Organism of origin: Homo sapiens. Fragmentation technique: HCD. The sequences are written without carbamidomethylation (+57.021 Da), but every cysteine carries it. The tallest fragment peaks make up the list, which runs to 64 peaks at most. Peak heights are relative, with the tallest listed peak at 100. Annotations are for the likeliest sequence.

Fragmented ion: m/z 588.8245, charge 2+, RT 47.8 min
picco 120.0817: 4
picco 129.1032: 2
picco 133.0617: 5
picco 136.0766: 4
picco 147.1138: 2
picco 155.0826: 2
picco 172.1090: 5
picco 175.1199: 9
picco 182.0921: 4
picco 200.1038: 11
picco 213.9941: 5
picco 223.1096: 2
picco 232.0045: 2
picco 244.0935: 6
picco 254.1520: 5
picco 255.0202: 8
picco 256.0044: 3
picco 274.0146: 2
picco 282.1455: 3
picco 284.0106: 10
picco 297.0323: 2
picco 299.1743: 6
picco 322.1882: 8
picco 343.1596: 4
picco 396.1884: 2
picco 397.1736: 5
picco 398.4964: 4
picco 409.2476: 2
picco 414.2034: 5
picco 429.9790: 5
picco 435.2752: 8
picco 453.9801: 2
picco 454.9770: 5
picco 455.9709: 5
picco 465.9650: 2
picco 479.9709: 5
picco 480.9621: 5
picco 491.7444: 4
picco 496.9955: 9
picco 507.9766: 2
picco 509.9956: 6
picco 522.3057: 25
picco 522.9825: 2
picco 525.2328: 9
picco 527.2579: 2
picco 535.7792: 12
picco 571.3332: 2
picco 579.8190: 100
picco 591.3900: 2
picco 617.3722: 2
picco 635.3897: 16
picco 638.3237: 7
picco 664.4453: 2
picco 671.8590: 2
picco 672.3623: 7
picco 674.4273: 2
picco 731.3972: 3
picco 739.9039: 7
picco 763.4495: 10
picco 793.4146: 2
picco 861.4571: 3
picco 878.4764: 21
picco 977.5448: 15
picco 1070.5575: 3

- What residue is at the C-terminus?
  Arginine, i.e. R.

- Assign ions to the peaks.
  175.12 -> y1 +R, 322.19 -> y2 +F, 435.28 -> y3 +L, 522.31 -> y4 +S, 635.39 -> y5 +L, 763.45 -> y6 +Q, 878.48 -> y7 +D, 977.54 -> y8 +V, 200.10 -> b2 +QA, 299.17 -> b3 +V, 414.20 -> b4 +D, 861.46 -> y7-17, 182.09 -> b2-18, 282.15 -> b3-17, 396.19 -> b4-18, 397.17 -> b4-17, 525.23 -> b5-17, 638.32 -> b6-17, 172.11 -> a2, 579.82 -> p-18^2, 244.09 -> int. DQ, 120.08 -> imm. F

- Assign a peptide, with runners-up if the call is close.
  QAVDQLSLFR
How sure: firm, 99%
Lower-ranked matches: -

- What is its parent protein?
  2-hydroxyacyl-CoA lyase 2 (ILVBL, A1L0T0), residues 161 to 170.

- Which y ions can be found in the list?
  y1, y2, y3, y4, y5, y6, y7 and y8.